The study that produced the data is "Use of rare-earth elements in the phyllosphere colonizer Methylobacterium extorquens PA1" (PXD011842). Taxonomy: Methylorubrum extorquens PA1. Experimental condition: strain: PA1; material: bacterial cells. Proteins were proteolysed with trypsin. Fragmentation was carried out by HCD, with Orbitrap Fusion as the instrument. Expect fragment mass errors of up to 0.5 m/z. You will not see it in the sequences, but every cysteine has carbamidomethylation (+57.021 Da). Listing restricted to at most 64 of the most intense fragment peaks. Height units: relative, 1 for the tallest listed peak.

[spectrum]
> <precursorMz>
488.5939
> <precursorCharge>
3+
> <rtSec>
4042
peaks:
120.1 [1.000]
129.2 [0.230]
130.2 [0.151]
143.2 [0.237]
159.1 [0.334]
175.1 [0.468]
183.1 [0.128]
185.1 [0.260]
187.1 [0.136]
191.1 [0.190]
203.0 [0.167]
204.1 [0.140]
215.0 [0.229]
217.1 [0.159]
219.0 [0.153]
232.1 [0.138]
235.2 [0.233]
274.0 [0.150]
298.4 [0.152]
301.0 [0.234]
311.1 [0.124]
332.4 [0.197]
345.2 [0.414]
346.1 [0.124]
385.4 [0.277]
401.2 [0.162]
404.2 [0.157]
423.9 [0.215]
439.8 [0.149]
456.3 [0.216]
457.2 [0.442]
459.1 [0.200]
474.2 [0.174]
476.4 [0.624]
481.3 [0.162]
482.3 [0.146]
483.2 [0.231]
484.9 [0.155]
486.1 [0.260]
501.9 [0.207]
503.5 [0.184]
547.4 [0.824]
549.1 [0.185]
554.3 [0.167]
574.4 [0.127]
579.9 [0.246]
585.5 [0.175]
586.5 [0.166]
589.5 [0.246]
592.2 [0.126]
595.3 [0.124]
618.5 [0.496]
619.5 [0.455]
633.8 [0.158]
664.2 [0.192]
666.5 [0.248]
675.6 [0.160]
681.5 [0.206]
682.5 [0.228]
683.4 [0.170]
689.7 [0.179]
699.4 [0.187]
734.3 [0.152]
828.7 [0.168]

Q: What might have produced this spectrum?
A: ELKDAAAFAAMIGR
Estimated confidence: 0.99

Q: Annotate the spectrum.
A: 175.1 y1 | 232.1 y2 | 345.2 y3 | 476.4 y4 | 547.4 y5 | 618.5 y6 | 699.4 b7 | 423.9 b8++ | 120.1 immonium F

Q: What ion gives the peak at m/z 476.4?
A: m/z 476.4 is y4: the last 4 residues (MIGR), charge 1+.

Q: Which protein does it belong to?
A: Metallophosphoesterase (KEC54_16550, A0AAX3WBZ2), residues 200 to 213 (not unique: other genes encoding it, 2).

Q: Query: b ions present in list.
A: b7 and b8.

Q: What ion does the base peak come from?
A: The ion at m/z 120.1 is immonium F, corresponding to the immonium ion of phenylalanine.